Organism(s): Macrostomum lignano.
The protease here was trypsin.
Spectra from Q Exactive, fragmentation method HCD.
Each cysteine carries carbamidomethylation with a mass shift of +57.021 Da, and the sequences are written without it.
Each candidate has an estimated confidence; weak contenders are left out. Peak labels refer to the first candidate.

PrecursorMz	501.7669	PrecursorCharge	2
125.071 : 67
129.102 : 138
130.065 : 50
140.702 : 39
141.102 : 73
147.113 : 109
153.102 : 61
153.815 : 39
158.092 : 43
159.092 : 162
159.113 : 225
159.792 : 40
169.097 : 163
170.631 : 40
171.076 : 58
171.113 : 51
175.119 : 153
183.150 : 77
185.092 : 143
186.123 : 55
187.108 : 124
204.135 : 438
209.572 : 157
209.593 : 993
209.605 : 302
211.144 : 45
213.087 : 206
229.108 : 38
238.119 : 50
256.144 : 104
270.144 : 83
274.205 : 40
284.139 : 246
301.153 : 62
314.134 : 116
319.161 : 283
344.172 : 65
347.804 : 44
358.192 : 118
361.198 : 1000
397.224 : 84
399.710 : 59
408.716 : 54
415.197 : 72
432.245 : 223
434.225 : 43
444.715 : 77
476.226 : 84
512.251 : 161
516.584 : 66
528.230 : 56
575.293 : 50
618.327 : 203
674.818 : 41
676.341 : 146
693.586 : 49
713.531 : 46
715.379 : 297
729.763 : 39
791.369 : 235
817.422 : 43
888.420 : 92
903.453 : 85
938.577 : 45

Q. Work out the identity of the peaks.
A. 147.11 (y(1)); 204.14 (y(2)); 319.16 (y(3)); 432.25 (y(4)); 618.33 (y(5)); 715.38 (y(6)); 358.19 (y(6)++); 408.72 (y(7)++); 903.45 (y(8)); 187.11 (b(2)); 129.10 (y(1)-H2O); 186.12 (y(2)-H2O); 301.15 (y(3)-H2O); 399.71 (y(7)-H2O++); 169.10 (b(2)-H2O); 270.14 (b(3)-H2O); 159.11 (a(2)); 397.22 (internal PWL); 415.20 (internal WLD); 512.25 (internal PWLD); 159.09 (Imm-W)

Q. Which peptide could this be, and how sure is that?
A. VSTPWLDGK
Reliability: near certain, 99%

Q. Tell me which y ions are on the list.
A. y1, y2, y3, y4, y5, y6, y7 and y8.

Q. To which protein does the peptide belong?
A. peptidylprolyl isomerase (A0A1I8I3L9), residues 122 to 130; the same sequence is also encoded elsewhere (other genes: 5).

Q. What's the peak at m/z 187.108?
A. m/z 187.108 is labelled b(2), which refers to the first 2 residues (VS), charge 1+.

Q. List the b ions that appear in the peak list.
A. b2.